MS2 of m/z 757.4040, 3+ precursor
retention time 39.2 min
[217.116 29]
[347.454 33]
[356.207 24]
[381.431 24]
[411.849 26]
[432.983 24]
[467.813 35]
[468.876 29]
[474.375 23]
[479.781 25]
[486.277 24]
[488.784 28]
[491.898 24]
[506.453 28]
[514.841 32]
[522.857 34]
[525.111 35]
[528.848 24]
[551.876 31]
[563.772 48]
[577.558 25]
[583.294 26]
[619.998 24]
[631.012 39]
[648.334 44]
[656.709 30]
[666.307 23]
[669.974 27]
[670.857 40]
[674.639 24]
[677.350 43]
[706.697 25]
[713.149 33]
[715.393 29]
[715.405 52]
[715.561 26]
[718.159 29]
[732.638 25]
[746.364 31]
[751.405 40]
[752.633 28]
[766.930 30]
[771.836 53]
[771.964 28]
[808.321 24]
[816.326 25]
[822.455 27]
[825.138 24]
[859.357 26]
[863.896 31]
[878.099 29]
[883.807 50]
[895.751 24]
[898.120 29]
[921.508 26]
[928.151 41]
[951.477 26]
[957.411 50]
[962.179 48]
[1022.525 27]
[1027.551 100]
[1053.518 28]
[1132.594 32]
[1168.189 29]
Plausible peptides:
#1 IIFEEHTQSPIFLGKVVDPT: fairly high
PTMs: none; Molecular formula: C106H164N24O31; Matched intensity: 13%; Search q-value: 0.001; Species: Mus musculus; Residues whose order the peaks leave open: F3-H6, T7-I11, F12-L13, G14-D18, P19-T20
Ion assignments:
1027.551 b18(2+)
648.334 b11(2+)
751.405 y14(2+)
715.393 y7
217.116 y2
1022.525 y18(2+)

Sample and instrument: The sample was taken from Mus musculus. The sample: material: plasma; extract: endogenous peptide extract. Peptides analyzed as is, no protease digest. Acquisition was done on timsTOF HT.